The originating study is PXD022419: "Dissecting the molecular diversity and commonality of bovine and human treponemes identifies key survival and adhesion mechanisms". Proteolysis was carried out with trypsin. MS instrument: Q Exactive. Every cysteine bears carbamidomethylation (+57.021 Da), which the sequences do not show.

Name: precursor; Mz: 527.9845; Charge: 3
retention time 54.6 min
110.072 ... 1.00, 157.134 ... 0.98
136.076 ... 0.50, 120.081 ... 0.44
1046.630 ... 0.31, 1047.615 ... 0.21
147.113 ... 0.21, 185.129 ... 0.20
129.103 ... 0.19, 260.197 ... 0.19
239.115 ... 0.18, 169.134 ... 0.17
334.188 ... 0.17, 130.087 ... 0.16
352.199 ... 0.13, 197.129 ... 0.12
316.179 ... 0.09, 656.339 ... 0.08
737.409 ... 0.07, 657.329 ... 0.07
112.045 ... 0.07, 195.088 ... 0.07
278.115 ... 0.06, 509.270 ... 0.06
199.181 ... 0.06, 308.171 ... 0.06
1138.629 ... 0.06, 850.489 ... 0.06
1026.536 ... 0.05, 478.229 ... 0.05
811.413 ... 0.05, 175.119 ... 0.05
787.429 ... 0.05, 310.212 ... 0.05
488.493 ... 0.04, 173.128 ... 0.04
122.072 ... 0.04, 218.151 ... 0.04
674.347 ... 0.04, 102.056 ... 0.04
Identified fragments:
m/z 110.07: imm. H
m/z 157.13: a(2)
m/z 136.08: imm. Y
m/z 1046.63: y(9)
m/z 147.11: y(1)
m/z 185.13: b(2)
m/z 129.10: y(1)-H2O
m/z 260.20: y(2)
m/z 239.12: internal TH
m/z 169.13: internal PV-CO
m/z 334.19: internal HPV
m/z 130.09: y(1)-NH3
m/z 352.20: internal LTH
m/z 197.13: internal PV
m/z 737.41: y(6)
m/z 278.12: internal YN
m/z 478.23: internal LSYN
m/z 310.21: internal PVL
m/z 674.35: internal PVLSYN
Suggested sequence: ALLTHPVLSYNILK
Conf.: highly likely, 90%
Elemental formula: C75H124N18O19 | Calculated mass: 1580.9290 Da | Precursor error: +1.7 ppm | Share of listed intensity explained: 74% | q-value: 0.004 | Source protein: Metal dependent phosphohydrolase (TPE_0328, S6A7X1) | Residues: 221-234 | Observed mass: 1580.932 Da